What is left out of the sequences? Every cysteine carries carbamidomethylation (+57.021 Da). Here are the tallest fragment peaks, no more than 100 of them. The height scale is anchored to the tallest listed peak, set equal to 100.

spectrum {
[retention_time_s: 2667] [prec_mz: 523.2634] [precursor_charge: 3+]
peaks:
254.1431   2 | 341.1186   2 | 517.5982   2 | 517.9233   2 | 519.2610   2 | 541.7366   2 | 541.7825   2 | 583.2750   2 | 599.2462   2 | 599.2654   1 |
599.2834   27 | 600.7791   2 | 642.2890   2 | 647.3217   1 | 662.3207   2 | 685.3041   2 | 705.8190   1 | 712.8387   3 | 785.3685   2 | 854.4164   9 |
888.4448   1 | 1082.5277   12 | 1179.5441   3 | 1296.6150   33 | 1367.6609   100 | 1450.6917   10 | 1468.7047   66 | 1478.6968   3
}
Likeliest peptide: VTAVDLDRDSYTGR, probability 99%
Modified residues: none | Molecular formula: C65H106N20O25 | Precursor neutral mass: 1566.768 Da | Order not fixed by the main ion series: L6-D7, R8-D9, S10-R14
Annotation: 583.2750: y5 | 599.2834: y10++ | 854.4164: y7 | 1082.5277: y9 | 1179.5441: y10-H2O | 1296.6150: y11 | 1367.6609: y12 | 1450.6917: y13-H2O | 1468.7047: y13

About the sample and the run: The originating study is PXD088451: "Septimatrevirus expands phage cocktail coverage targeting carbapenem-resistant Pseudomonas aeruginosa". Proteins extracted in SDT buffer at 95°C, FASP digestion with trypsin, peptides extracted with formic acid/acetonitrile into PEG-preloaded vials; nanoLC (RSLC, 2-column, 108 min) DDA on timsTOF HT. Enzyme used for proteolysis: trypsin. The measurements were made on timsTOF HT.